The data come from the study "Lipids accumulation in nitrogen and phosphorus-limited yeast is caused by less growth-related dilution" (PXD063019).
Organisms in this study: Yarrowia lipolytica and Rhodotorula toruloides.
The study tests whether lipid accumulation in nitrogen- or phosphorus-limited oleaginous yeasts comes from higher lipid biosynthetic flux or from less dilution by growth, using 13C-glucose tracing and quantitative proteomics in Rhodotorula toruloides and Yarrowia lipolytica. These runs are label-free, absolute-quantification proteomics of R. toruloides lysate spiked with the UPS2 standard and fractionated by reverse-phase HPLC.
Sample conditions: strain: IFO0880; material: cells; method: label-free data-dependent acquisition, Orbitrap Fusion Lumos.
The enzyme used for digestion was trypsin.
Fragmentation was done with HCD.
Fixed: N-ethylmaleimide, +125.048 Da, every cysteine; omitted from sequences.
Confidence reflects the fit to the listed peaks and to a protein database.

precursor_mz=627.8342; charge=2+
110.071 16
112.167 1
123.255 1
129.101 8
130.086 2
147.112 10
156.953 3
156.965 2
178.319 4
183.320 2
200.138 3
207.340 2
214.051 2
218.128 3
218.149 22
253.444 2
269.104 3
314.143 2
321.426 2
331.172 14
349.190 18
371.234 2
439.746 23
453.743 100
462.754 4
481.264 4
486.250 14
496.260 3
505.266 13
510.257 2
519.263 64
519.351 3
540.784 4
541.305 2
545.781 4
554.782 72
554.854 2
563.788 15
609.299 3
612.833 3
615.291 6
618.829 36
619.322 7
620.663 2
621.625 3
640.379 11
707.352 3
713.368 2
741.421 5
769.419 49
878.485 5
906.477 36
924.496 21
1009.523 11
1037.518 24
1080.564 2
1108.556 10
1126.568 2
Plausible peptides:
1) SSRPLVEHMAK (almost certain)
Mass error: -1.0 ppm | Bond coverage: 7 of 10 | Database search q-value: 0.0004 | Order not shown by the fragments: S1-R3, P4-L5
Peak labels:
110.071 16 imm(H)
112.167 1 unknown
123.255 1 unknown
129.101 8 y1-H2O
130.086 2 y1-NH3
147.112 10 y1
156.953 3 unknown
156.965 2 unknown
178.319 4 unknown
183.320 2 unknown
200.138 3 y2-H2O
207.340 2 unknown
214.051 2 unknown
218.128 3 unknown
218.149 22 y2
253.444 2 unknown
269.104 3 internal HM
314.143 2 b3-NH3
321.426 2 unknown
331.172 14 b3
349.190 18 y3
371.234 2 unknown
439.746 23 unknown
453.743 100 b8++
462.754 4 y8++
481.264 4 unknown
486.250 14 y4
496.260 3 unknown
505.266 13 unknown
510.257 2 b9-H2O++
519.263 64 b9++
519.351 3 unknown
540.784 4 unknown
541.305 2 b5
545.781 4 b10-H2O++
554.782 72 b10++
554.854 2 unknown
563.788 15 unknown
609.299 3 unknown
612.833 3 unknown
615.291 6 y5
618.829 36 precursor-H2O++
619.322 7 precursor-NH3++
620.663 2 unknown
621.625 3 unknown
640.379 11 b6
707.352 3 internal PLVEHM
713.368 2 unknown
741.421 5 a7
769.419 49 b7
878.485 5 a8
906.477 36 b8
924.496 21 y8
1009.523 11 a9
1037.518 24 b9
1080.564 2 a10
1108.556 10 b10
1126.568 2 unknown